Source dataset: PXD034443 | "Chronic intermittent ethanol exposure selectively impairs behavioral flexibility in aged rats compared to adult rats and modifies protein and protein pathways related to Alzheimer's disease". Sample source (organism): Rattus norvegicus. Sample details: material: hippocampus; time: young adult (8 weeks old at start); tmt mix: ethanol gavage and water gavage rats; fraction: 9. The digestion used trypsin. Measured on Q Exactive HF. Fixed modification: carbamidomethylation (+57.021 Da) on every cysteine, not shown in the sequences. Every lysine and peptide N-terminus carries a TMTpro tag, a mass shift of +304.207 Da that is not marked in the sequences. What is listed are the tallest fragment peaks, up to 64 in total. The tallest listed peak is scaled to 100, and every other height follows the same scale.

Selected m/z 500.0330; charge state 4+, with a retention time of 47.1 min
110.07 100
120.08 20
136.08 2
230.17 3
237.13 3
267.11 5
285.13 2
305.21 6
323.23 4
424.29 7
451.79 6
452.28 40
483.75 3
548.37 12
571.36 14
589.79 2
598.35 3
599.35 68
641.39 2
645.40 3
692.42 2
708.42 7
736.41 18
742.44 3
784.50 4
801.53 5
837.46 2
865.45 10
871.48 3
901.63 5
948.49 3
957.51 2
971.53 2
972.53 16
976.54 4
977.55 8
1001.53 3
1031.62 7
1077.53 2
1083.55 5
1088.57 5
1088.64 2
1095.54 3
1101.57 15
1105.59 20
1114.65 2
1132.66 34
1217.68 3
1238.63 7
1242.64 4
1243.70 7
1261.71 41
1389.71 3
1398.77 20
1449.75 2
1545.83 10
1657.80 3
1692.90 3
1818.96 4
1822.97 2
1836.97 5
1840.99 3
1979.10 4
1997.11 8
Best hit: FFHETETPRPK
Certainty: 99%
Elemental formula: C80[13C]14H143N19[15N]4O24 | Monoisotopic mass: 1996.1027 Da | Error: +0.1 ppm | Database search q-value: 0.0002 | Source protein: NADH dehydrogenase [ubiquinone] 1 alpha subcomplex subunit 6 (Ndufa6, D4A3V2) | Organism: Rattus norvegicus | Stretches of unproven order: P8-R9, P10-K11
Fragment assignments: immonium H (110.07); b2 (599.35); y8 (1261.71); b1 (452.28); y7 (1132.66); immonium F (120.08); y9 (1398.77); b3 (736.41); a2 (571.36); y2 (548.37); b4 (865.45); y10 (1545.83); parent (1997.11); a1 (424.29); y8-H2O (1243.70); a3 (708.42); y6 (1031.62); y5++ (451.79); intact tag (305.21); y4 (801.53); int(HE) (267.11); y4-NH3 (784.50); b6 (1095.54); b5-H2O (948.49); b5++ (483.75); a4 (837.46); int(FH) (285.13); b9 (1449.75); b6-H2O (1077.53); y7-H2O (1114.65); b7-H2O++ (589.79)